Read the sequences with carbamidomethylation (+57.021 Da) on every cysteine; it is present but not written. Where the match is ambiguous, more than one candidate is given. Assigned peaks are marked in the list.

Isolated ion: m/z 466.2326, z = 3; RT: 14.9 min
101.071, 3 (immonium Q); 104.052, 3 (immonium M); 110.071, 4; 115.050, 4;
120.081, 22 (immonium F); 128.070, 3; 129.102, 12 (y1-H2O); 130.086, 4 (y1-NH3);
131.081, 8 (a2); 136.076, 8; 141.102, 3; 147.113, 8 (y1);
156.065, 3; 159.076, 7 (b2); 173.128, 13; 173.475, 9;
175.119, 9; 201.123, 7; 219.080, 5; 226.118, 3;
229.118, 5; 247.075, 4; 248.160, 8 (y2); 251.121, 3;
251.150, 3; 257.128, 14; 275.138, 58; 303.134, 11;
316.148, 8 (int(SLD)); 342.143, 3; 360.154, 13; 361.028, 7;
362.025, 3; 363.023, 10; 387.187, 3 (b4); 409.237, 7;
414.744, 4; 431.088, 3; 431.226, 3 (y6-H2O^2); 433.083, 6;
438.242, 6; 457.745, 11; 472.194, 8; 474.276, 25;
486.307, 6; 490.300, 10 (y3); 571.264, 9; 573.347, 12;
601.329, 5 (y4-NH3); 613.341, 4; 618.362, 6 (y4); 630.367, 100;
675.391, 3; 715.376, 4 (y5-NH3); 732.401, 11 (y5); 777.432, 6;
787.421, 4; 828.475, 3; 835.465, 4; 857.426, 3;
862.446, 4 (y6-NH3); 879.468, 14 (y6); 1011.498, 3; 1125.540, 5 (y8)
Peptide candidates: {"ASLDMFNQK[GG]TK": 0.99}
Modifications: a diglycine remnant of ubiquitin on K9 | Elemental formula: C59H97N17O20S | Mass error: -4.1 ppm | Share of listed intensity explained: 26% | Cleavages seen: 9 of 10 | Protein match: Hydroxymethylglutaryl-CoA synthase, mitochondrial (Hmgcs2, P54869) | Location: 359-369 | Taxon: Mus musculus | Measured neutral mass: 1395.676 Da

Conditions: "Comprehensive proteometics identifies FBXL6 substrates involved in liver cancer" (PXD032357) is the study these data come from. Sampled organism(s): Mus musculus. Conditions of this sample: material: liver tissue; health: tumour-adjacent tissue. Digested with trypsin. Recorded with HCD fragmentation (instrument: Orbitrap Fusion).